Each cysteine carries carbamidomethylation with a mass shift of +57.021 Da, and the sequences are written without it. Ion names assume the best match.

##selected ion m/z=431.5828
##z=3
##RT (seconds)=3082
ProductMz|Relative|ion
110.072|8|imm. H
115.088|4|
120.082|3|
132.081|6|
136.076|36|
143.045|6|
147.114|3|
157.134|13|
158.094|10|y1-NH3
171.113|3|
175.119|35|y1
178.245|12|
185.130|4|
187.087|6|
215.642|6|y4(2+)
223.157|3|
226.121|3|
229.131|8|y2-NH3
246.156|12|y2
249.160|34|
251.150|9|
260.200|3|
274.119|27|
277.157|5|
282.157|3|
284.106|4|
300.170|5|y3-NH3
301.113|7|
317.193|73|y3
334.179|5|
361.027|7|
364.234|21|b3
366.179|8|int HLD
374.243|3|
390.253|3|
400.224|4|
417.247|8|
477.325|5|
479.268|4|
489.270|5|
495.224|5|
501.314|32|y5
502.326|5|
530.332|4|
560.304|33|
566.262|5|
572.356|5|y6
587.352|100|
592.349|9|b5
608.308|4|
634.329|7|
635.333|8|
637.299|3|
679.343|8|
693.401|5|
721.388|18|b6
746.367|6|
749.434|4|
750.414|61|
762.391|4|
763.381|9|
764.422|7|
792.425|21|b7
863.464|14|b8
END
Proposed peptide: LLHLDEAAIAAR
Probability correct: 99%
Explained intensity: 36% | Backbone bonds with an ion: 8 of 11 | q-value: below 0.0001 | Stretches of unproven order: L1-H3, L4-D5
Likely also present: IYGILER, 2+, precursor 432.25. Ions: 277.157 -> b2, 334.179 -> b3, 417.247 -> y3, 530.332 -> y4, 587.352 -> y5, 750.414 -> y6

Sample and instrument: The sample under study is from Moorella thermoacetica ATCC 39073. Experimental condition: strain: ATCC 39073. Protein cleavage by trypsin. Tandem mass spectra were obtained on Orbitrap Fusion Lumos by means of HCD fragmentation.